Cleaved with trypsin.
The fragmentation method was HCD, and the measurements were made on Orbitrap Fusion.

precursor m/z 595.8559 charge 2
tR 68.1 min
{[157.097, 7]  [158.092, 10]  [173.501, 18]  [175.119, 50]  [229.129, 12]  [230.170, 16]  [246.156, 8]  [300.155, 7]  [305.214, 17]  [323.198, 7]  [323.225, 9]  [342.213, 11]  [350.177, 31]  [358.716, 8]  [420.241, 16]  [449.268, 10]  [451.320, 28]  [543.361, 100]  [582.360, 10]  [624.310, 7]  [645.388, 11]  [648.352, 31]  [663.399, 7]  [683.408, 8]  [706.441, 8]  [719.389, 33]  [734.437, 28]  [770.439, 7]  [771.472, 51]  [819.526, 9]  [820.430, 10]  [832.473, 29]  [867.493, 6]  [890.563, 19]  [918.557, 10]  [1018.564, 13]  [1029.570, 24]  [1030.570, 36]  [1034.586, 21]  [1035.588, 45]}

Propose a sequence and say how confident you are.
(tmtpro)-DIDALLAR
How sure: 0.99

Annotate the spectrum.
{"y1": 175.119, "y2": 246.156, "y5": 543.361, "y7": 771.472, "b1": 420.241, "b3": 648.352, "b4": 719.389, "b5": 832.473, "y1-17": 158.092, "y2-17": 229.129, "y3-17": 342.213, "internal IDA": 300.155, "whole tag": 305.214}

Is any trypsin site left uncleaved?
None were missed.

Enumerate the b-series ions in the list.
b1, b3, b4 and b5.

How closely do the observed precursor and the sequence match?
Taking 595.8568 as the calculated m/z, the error equals -1.6 ppm.

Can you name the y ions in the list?
y1, y2, y5 and y7.